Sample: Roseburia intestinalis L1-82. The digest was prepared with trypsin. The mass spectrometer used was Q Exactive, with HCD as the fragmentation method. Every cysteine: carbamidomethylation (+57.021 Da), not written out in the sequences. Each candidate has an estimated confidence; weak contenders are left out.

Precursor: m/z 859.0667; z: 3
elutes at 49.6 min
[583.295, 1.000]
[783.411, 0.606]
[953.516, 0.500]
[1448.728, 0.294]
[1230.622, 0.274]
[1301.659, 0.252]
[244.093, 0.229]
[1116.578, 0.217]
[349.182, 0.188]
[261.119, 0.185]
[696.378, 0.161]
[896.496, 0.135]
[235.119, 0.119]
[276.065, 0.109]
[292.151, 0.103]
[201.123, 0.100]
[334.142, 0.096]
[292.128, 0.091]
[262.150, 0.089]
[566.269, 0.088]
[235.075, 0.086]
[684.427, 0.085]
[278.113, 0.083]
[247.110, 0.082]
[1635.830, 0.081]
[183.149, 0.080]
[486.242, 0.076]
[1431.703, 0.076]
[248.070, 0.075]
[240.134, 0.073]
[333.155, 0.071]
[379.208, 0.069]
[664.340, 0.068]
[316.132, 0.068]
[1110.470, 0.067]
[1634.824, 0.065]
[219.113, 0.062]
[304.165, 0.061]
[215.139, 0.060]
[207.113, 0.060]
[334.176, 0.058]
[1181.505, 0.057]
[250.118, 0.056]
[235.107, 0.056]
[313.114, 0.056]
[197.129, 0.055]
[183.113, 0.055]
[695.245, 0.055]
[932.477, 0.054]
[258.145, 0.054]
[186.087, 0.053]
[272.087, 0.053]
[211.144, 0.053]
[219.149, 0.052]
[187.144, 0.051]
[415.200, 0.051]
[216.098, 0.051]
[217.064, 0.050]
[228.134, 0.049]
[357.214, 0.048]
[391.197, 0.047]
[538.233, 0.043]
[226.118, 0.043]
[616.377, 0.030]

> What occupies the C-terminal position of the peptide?
R (arginine).

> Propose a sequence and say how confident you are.
GADCSGFVM(ox)SVFANYGISLPHSSR [0.99]

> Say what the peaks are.
  262.150 y2
  349.182 y3
  486.242 y4
  583.295 y5
  292.151 y5++
  696.378 y6
  783.411 y7
  896.496 y8
  953.516 y9
  1116.578 y10
  1230.622 y11
  1301.659 y12
  1448.728 y13
  1634.824 y15
  244.093 b3
  695.245 b7
  566.269 y5-NH3
  1431.703 y13-NH3
  216.098 a3
  183.113 int IS-H2O
  183.149 int LP-CO
  186.087 int AN
  201.123 int IS
  211.144 int LP
  217.064 int M(ox)S-H2O
  219.113 int FA
  235.075 int M(ox)S
  235.119 int PH
  240.134 int GIS-H2O
  247.110 int VM(ox)
  248.070 int CS
  250.118 int NY-CO
  258.145 int GIS
  276.065 int DC
  278.113 int NY
  292.128 int SGF
  304.165 int GFV
  316.132 int VM(ox)S-H2O
  333.155 int FAN
  334.142 int VM(ox)S
  334.176 int SVF
  391.197 int SGFV
  1635.830 y15 M+1

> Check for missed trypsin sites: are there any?
None present.

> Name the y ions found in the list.
y2, y3, y4, y5, y6, y7, y8, y9, y10, y11, y12, y13 and y15.

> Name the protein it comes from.
NlpC/P60 family protein (ROSINTL182_08003, C7GDK2), residues 325 to 348; it is shared, with other genes numbering 1.

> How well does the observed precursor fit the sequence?
Calculated m/z: 859.0617; error: +5.9 ppm.